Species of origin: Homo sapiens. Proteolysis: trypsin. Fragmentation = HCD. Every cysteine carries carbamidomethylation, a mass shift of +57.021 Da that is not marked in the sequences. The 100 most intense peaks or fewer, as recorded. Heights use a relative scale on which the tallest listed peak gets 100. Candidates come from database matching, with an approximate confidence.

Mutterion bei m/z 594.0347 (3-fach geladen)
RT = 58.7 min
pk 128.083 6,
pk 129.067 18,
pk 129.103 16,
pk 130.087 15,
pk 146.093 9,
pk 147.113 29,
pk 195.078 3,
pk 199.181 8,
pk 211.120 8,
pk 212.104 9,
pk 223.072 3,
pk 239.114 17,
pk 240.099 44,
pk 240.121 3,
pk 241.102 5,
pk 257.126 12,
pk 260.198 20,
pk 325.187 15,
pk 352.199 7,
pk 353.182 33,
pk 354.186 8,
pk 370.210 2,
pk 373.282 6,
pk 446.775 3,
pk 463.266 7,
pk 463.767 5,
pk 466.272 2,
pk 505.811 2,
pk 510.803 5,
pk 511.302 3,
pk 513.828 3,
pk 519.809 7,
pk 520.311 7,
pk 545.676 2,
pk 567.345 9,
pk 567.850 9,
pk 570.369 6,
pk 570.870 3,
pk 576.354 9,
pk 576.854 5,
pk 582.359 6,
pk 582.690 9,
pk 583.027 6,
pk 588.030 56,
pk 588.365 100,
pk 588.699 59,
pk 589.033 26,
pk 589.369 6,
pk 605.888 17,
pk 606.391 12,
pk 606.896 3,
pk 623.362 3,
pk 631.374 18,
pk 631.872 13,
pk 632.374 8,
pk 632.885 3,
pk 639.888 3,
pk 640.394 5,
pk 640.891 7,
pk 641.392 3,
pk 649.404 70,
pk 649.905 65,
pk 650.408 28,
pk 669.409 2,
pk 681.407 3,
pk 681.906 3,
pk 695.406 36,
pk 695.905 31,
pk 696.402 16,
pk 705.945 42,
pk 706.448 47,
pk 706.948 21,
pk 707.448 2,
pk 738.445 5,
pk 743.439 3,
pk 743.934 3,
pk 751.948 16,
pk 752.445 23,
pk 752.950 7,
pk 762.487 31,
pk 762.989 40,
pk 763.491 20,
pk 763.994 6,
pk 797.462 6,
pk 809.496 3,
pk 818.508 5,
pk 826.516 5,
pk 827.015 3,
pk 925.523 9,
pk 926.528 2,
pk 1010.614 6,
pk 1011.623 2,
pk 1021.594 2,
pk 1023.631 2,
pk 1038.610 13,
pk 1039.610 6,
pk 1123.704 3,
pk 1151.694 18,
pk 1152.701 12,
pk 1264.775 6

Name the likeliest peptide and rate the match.
QQLLSAIRQLQQLLK
Probability: 99%

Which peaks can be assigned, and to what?
| m/z | ion |
|---|---|
| 129.10 | y1-H2O |
| 130.09 | y1-NH3 |
| 147.11 | y1 |
| 239.11 | b2-H2O |
| 240.10 | b2-NH3 |
| 240.12 | b2-H2O 13C |
| 241.10 | b2-NH3 13C |
| 257.13 | b2 |
| 260.20 | y2 |
| 352.20 | b3-H2O |
| 353.18 | b3-NH3 |
| 354.19 | b3-NH3 13C |
| 370.21 | b3 |
| 373.28 | y3 |
| 446.78 | b8-H2O^2 |
| 466.27 | b4-NH3 |
| 510.80 | b9-H2O^2 |
| 511.30 | b9-H2O^2 13C |
| 513.83 | y8^2 |
| 519.81 | b9^2 |
| 520.31 | b9^2 13C |
| 567.35 | b10-H2O^2 |
| 567.85 | b10-H2O^2 13C |
| 570.37 | y9^2 |
| 570.87 | y9^2 13C |
| 576.35 | b10^2 |
| 576.85 | b10^2 13C |
| 588.03 | precursor-H2O^3 |
| 588.37 | precursor-H2O^3 13C |
| 588.70 | precursor-H2O^3 13C2 |
| 589.03 | precursor-H2O^3 13C3 |
| 605.89 | y10^2 |
| 606.39 | y10^2 13C |
| 606.90 | y10^2 13C2 |
| 631.37 | b11-H2O^2 |
| 631.87 | b11-H2O^2 13C |
| 632.37 | b11-H2O^2 13C2 |
| 640.39 | y11-H2O^2 |
| 640.89 | y11-NH3^2 |
| 641.39 | y11-NH3^2 13C |
| 649.40 | y11^2 |
| 649.91 | y11^2 13C |
| 650.41 | y11^2 13C2 |
| 695.41 | b12-H2O^2 |
| 695.91 | b12-H2O^2 13C |
| 696.40 | b12-H2O^2 13C2 |
| 705.95 | y12^2 |
| 706.45 | y12^2 13C |
| 706.95 | y12^2 13C2 |
| 707.45 | y12^2 13C3 |
| 751.95 | b13-H2O^2 |
| 752.45 | b13-NH3^2 |
| 752.95 | b13-NH3^2 13C |
| 762.49 | y13^2 |
| 762.99 | y13^2 13C |
| 763.49 | y13^2 13C2 |
| 763.99 | y13^2 13C3 |
| 826.52 | y14^2 |
| 827.02 | y14^2 13C |
| 1010.61 | a9 |
| 1011.62 | a9 13C |
| 1038.61 | b9 |
| 1039.61 | b9 13C |
| 1123.70 | a10 |
| 1151.69 | b10 |
| 1152.70 | b10 13C |

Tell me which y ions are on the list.
y1, y2, y3, y8, y9, y10, y11, y12, y13 and y14.